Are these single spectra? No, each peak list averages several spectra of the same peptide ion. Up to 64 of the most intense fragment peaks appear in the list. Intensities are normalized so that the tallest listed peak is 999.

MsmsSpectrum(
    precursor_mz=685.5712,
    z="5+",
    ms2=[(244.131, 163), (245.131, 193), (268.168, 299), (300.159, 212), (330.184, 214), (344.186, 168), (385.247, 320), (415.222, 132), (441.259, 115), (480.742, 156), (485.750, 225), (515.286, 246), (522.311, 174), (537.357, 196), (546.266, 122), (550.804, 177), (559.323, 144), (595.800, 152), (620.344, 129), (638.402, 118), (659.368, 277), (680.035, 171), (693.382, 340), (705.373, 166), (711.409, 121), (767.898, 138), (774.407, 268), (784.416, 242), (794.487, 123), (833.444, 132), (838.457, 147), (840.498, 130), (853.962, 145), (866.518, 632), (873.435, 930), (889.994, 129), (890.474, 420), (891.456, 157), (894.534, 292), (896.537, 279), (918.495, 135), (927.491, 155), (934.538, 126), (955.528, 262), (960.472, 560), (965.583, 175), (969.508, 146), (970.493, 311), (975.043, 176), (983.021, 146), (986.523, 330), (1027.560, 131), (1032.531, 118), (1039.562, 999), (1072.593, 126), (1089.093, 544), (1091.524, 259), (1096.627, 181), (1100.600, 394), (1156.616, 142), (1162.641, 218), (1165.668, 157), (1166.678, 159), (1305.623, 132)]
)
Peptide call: IGELVSVHVIPRPHGDLEEVFPIGLKGDSSNL
Estimated confidence: strong
Chemical formula: C154H247N41O47
Calculated mass: 3422.8198 Da
Intensity explained: 36%
Bonds covered: 9 of 31
Source protein: Bacterial microcompartment shell protein EutM (eutM, P0ABF4)
Protein positions: 66-97
Organism: Escherichia coli
Order taken from the database: I1-E3, L4-V9, I10-D16, L17-E18, P22-I23, L25-L32
Interpreted peaks: 833.44 is y8 | 890.47 is y9 | 1100.60 is y11 | 550.80 is y11^2 | 300.16 is b3 | 934.54 is b9 | 853.96 is b16^2 | 975.04 is b18^2 | 1039.56 is b19^2 | 693.38 is b19^3 | 1089.09 is b20^2 | 1162.64 is b21^2 | 873.44 is y9-NH3 | 986.52 is y10-NH3 | 268.17 is int(PIG)

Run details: The sample was prepared from Escherichia coli. These are HCD spectra.